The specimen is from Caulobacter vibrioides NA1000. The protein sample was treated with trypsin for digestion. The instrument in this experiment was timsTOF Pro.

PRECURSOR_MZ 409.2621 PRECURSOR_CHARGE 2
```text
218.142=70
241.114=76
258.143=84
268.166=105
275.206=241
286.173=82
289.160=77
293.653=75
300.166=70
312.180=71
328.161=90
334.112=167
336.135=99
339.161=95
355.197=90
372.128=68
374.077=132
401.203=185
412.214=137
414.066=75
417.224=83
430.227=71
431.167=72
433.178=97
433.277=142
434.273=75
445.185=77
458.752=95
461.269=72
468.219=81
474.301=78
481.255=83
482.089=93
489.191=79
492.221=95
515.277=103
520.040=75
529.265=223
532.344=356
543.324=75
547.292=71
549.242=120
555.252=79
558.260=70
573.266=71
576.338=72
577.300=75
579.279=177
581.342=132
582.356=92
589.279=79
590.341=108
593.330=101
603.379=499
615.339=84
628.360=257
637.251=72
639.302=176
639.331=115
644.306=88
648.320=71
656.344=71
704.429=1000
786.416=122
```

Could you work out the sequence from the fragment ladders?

Precursor neutral mass is 816.510 Da (m/z 409.2621, charge state 2+).

y ladder as read from the C-terminus, with water plus a proton (19.018) as the base:
y2 275.206: +256.188 = a mass that would fit K + K
y4 433.277: +158.071 = perhaps A + S, or G + T (order unknown)
y5 532.344: +99.067 = V
y6 603.379: +71.035 = A
y7 704.429: +101.050 = T
From the last y ion to the whole peptide (MH+): 113.09 = L/I

Take a proton (1.007) as the start and read the b series from the N-terminus:
b ion 286.173: +285.166 = perhaps V + W (order unknown)
b ion 543.324: +257.151 = perhaps E + K, or R + T (order unknown)
Step from the final b ion to the whole peptide (MH+ - H2O): 256.18 = a mass that would fit K + K

Result: LTAV<158.071><256.188>, incomplete where a mass is shown. Leu and Ile weigh the same, so both are written L.

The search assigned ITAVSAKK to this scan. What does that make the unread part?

SA accounts for the 158.071 gap (calc. 158.069).
KK accounts for the 256.188 gap (calc. 256.190).
Whole peptide: calculated 816.507 Da, measured 816.510.

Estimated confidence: near certain, 99%
Peak identities: [(258.143, "internal-AVS"), (268.166, "b3-18"), (275.206, "y2"), (286.173, "b3"), (433.277, "y4"), (532.344, "y5"), (543.324, "b6"), (603.379, "y6"), (704.429, "y7")]